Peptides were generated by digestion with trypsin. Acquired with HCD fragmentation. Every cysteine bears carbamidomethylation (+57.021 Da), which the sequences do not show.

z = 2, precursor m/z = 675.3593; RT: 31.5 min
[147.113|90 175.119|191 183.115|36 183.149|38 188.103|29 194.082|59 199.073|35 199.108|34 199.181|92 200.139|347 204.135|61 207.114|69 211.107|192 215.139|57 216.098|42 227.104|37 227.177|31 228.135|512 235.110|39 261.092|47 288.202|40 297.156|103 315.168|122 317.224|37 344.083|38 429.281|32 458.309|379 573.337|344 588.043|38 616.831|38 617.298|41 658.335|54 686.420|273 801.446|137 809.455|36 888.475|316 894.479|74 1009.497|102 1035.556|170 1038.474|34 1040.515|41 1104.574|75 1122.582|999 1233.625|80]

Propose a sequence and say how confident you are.
1. NIIDSNIEYLR (prob. 98%)

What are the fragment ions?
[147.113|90 [unknown] 175.119|191 [y1] 183.115|36 [unknown] 183.149|38 [unknown] 188.103|29 [unknown] 194.082|59 [unknown] 199.073|35 [unknown] 199.108|34 [unknown] 199.181|92 [II-CO internal] 200.139|347 [a2] 204.135|61 [unknown] 207.114|69 [unknown] 211.107|192 [b2-NH3] 215.139|57 [unknown] 216.098|42 [unknown] 227.104|37 [unknown] 227.177|31 [II internal] 228.135|512 [b2] 235.110|39 [unknown] 261.092|47 [unknown] 288.202|40 [y2] 297.156|103 [SNI-H2O internal] 315.168|122 [SNI internal] 317.224|37 [unknown] 344.083|38 [unknown] 429.281|32 [unknown] 458.309|379 [unknown] 573.337|344 [unknown] 588.043|38 [unknown] 616.831|38 [unknown] 617.298|41 [unknown] 658.335|54 [unknown] 686.420|273 [unknown] 801.446|137 [unknown] 809.455|36 [unknown] 888.475|316 [unknown] 894.479|74 [unknown] 1009.497|102 [y8] 1035.556|170 [unknown] 1038.474|34 [unknown] 1040.515|41 [unknown] 1104.574|75 [y9-H2O] 1122.582|999 [y9] 1233.625|80 [unknown]]

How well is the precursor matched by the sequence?
The calculated m/z is 675.3566, so the error is +4.0 ppm.

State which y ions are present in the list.
y1, y2, y8 and y9.